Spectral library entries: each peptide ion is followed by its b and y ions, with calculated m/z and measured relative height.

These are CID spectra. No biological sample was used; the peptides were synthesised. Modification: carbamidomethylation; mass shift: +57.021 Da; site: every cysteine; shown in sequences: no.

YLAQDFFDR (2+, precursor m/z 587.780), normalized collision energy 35
175.119 (20) <y1>
277.155 (370) <b2>
290.146 (40) <y2>
348.192 (100) <b3>
414.188 (20) <y6++>
437.214 (100) <y3>
449.706 (70) <y7++>
476.250 (70) <b4>
506.248 (50) <y8++>
584.283 (10) <y4>
699.310 (280) <y5>
738.346 (20) <b6>
827.368 (260) <y6>
885.414 (10) <b7>
898.405 (999) <y7>
1000.441 (20) <b8>
1011.489 (40) <y8>

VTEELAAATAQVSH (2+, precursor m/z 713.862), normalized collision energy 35
243.109 (100) <y2>
330.166 (20) <b3>
342.177 (170) <y3>
459.209 (70) <b4>
470.236 (390) <y4>
541.273 (679) <y5>
549.283 (10) <y11++>
572.293 (250) <b5>
613.804 (70) <y12++>
642.321 (999) <y6>
643.330 (529) <b6>
664.328 (20) <y13++>
784.395 (789) <y8>
785.404 (769) <b8>
855.432 (619) <y9>
886.452 (300) <b9>
957.489 (220) <b10>
968.516 (100) <y10>
1085.547 (170) <b11>
1097.559 (50) <y11>
1184.616 (190) <b12>
1226.601 (30) <y12>
1271.648 (150) <b13>

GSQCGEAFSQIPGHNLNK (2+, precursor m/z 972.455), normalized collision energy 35
488.283 (40) <y4>
619.214 (20) <b6>
625.342 (30) <y5>
682.363 (30) <y6>
690.251 (20) <b7>
756.384 (10) <y14++>
779.416 (999) <y7>
836.399 (60) <y15++>
837.320 (50) <b8>
842.381 (10) <b16++>
892.500 (140) <y8>
899.402 (30) <b17++>
900.428 (20) <y16++>
924.352 (20) <b9>
1020.559 (20) <y9>
1052.410 (50) <b10>
1107.591 (160) <y10>
1165.494 (270) <b11>
1254.659 (90) <y11>
1325.696 (80) <y12>
1454.739 (10) <y13>
1456.627 (40) <b14>
1511.760 (30) <y14>
1570.670 (20) <b15>
1683.754 (20) <b16>

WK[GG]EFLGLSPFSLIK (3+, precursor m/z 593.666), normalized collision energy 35
215.116 (40) <b2++>
230.660 (10) <y4++>
260.197 (40) <y2>
304.194 (20) <y5++>
353.171 (450) <b4++>
373.281 (40) <y3>
396.237 (500) <y7++>
409.713 (160) <b5++>
429.224 (60) <b2>
438.224 (100) <b6++>
452.779 (70) <y8++>
460.313 (50) <y4>
481.289 (410) <y9++>
494.766 (629) <b7++>
538.282 (959) <b8++>
558.267 (160) <b3>
586.809 (40) <b9++>
607.381 (80) <y5>
611.366 (60) <y11++>
660.343 (50) <b10++>
675.887 (130) <y12++>
703.859 (70) <b11++>
704.434 (999) <y6>
705.336 (380) <b4>
760.401 (130) <b12++>
791.466 (500) <y7>
796.956 (110) <y13++>
816.943 (310) <b13++>
818.420 (150) <b5>
875.441 (210) <b6>
904.550 (30) <y8>
961.572 (70) <y9>
988.525 (140) <b7>
1075.557 (120) <b8>

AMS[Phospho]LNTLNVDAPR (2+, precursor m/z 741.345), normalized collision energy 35
272.172 (440) <y2>
343.209 (400) <y3>
370.083 (40) <b3>
443.243 (30) <y8++>
458.236 (579) <y4>
483.167 (20) <b4>
500.265 (50) <y9++>
557.304 (410) <y5>
597.210 (160) <b5>
640.306 (60) <y11++>
671.347 (999) <y6>
698.258 (350) <b6>
705.826 (110) <y12++>
784.431 (310) <y7>
811.342 (60) <b7>
885.479 (350) <y8>
925.385 (100) <b8>
999.522 (519) <y9>
1024.453 (160) <b9>
1112.606 (190) <y10>
1139.480 (180) <b10>
1210.517 (80) <b11>
1279.604 (50) <y11>
1307.570 (10) <b12>

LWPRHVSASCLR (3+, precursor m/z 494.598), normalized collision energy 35
300.171 (120) <b2>
395.230 (60) <b6++>
397.223 (10) <b3>
465.235 (10) <y8++>
474.264 (10) <b8++>
535.266 (20) <y4>
591.812 (999) <y10++>
606.303 (20) <y5>
684.851 (20) <y11++>
690.383 (20) <b5>
693.335 (50) <y6>

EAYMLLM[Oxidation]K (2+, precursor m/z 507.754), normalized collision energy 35
147.113 (16) <y1>
201.087 (32) <b2>
294.148 (193) <y2>
364.150 (16) <b3>
407.232 (919) <y3>
520.316 (999) <y4>
651.357 (306) <y5>
814.420 (145) <y6>
868.394 (32) <b7>

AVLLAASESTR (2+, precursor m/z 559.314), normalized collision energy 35
171.113 (50) <b2>
175.119 (40) <y1>
276.167 (170) <y2>
284.197 (340) <b3>
363.199 (250) <y3>
397.281 (330) <b4>
417.719 (30) <y8++>
468.318 (579) <b5>
474.261 (509) <y9++>
492.241 (300) <y4>
523.796 (30) <y10++>
539.355 (370) <b6>
579.273 (709) <y5>
626.387 (220) <b7>
650.310 (979) <y6>
721.348 (999) <y7>
755.430 (170) <b8>
834.432 (370) <y8>
842.462 (180) <b9>
943.509 (30) <b10>
947.516 (200) <y9>

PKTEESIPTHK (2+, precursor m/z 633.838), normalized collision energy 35
226.155 (330) <b2>
284.172 (50) <y2>
293.148 (30) <b5++>
298.182 (20) <y5++>
327.203 (80) <b3>
336.664 (50) <b6++>
385.219 (60) <y3>
393.206 (20) <b7++>
441.732 (10) <b8++>
456.245 (150) <b4>
470.740 (20) <y8++>
482.272 (869) <y4>
492.256 (30) <b9++>
521.264 (80) <y9++>
560.785 (509) <b10++>
585.288 (569) <b5>
595.356 (230) <y5>
672.320 (50) <b6>
682.388 (290) <y6>
785.404 (999) <b7>
811.431 (270) <y7>
882.457 (70) <b8>
940.473 (380) <y8>
983.504 (140) <b9>
1041.521 (959) <y9>
1120.563 (160) <b10>
1169.616 (40) <y10>